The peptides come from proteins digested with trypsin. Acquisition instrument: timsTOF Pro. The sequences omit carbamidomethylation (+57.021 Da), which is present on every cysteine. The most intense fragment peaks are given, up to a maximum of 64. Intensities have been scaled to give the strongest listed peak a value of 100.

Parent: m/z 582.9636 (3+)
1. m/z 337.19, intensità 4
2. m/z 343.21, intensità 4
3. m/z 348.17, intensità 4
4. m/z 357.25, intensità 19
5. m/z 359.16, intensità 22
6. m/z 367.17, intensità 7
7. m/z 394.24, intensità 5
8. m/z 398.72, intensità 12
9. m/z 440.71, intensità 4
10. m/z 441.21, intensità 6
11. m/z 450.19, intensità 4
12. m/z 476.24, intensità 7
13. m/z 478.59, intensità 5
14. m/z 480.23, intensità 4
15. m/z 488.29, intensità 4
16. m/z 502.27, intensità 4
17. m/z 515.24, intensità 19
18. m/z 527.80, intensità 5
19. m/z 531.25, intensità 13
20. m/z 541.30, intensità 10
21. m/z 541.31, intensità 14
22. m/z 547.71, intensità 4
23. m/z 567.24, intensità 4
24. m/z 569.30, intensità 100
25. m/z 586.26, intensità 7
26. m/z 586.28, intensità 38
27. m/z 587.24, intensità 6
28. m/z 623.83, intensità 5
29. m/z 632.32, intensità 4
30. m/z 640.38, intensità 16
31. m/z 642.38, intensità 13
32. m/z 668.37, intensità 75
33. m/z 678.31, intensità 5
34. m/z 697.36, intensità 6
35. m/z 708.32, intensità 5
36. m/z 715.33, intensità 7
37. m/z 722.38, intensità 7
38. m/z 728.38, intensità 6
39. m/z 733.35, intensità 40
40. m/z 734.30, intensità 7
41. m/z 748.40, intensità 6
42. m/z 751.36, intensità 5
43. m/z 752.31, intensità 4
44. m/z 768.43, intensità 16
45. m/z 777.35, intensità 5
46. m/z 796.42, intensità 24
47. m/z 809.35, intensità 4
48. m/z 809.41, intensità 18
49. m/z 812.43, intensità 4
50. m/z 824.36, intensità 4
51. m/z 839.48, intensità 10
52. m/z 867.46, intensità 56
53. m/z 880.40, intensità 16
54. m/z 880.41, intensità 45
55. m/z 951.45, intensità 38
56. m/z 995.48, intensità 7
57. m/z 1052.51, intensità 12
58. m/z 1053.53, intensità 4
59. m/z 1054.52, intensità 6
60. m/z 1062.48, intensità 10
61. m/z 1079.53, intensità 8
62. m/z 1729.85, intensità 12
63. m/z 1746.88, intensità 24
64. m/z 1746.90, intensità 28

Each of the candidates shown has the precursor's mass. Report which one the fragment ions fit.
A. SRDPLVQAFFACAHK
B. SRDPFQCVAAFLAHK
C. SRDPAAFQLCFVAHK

Choice A (SRDPLVQAFFACAHK). A count of matched b and y ions gives 15 for A, 2 for B and 1 for C.

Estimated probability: 99%
What each peak is: 569.30 -> b5, 668.37 -> b6, 867.46 -> b8, 880.41 -> y7, 733.35 -> y6, 586.28 -> y5, 951.45 -> y8, 796.42 -> b7, 1746.88 -> precursor, 359.16 -> b3, 515.24 -> y4, 640.38 -> a6, 768.43 -> a7, 541.31 -> a5, 398.72 -> b7++, 1062.48 -> y9-NH3, 839.48 -> a8, 1079.53 -> y9, 476.24 -> y8++, 367.17 -> y6++, 440.71 -> y7++